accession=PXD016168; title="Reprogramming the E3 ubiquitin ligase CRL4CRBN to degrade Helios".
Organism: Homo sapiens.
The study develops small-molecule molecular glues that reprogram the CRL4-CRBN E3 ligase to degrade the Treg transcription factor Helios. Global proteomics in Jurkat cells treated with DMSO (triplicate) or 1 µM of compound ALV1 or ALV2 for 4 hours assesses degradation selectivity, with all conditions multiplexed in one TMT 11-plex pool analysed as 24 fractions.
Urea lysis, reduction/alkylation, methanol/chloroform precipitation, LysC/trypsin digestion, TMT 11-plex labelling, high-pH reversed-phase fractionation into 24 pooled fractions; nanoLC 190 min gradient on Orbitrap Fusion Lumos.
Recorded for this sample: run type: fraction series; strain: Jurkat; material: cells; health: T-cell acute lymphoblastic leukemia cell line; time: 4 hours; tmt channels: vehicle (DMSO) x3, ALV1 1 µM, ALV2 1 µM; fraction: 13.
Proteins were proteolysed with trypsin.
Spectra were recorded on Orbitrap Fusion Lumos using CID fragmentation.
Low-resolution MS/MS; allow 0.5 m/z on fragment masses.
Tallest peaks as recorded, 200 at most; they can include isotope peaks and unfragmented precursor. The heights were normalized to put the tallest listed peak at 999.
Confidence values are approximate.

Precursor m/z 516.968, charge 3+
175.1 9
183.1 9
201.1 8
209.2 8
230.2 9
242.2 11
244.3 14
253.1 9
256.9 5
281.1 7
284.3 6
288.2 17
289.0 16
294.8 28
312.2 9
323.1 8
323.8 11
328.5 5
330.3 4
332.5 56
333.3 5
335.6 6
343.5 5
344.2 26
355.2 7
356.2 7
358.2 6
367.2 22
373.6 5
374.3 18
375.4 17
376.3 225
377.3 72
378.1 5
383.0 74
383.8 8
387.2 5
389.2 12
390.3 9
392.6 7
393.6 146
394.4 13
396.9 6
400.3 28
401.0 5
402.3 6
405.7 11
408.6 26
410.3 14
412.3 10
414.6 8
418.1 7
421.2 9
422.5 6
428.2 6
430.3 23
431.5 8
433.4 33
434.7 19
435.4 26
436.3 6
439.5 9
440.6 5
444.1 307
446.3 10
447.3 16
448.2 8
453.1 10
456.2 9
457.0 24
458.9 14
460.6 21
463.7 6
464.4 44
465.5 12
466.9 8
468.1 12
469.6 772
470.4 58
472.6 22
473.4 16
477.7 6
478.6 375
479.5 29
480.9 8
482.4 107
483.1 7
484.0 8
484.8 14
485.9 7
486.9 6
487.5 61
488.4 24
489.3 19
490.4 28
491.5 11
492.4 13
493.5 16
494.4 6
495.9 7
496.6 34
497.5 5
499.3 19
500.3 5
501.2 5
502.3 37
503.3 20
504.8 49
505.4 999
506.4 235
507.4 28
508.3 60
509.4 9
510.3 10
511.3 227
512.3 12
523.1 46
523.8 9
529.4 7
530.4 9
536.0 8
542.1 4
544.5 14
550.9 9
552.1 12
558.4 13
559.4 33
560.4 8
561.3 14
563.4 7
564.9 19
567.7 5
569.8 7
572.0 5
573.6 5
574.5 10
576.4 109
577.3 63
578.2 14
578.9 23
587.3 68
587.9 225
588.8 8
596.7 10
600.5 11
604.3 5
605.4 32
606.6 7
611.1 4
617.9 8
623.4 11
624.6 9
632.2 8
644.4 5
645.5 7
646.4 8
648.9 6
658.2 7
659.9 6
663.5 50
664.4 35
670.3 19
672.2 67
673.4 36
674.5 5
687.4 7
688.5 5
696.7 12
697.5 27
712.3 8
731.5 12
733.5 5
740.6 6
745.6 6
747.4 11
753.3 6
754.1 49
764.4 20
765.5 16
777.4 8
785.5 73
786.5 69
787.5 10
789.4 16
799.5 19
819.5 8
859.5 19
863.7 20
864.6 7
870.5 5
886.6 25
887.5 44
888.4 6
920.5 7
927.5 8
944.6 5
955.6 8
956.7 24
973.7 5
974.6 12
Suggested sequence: (tmt)-EAELLTSAEK(tmt) [confident, 99%]
Cleavages seen: 6 of 9; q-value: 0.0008; Source protein: Mitotic checkpoint serine/threonine-protein kinase BUB1 beta (BUB1B, O60566); Protein positions: 429-438; Taxon: Homo sapiens; Measured neutral mass: 1547.882 Da
Peak identities:
ion	m/z
y1	376.3
y1+i	377.3
b5^2	393.6
b2	430.3
b2+i	431.5
b6^2	444.1
b7-H2O^2	478.6
y2	505.4
y2+i	506.4
precursor-H2O^3	511.3
y3	576.4
y4	663.5
b5	785.5
b6	886.6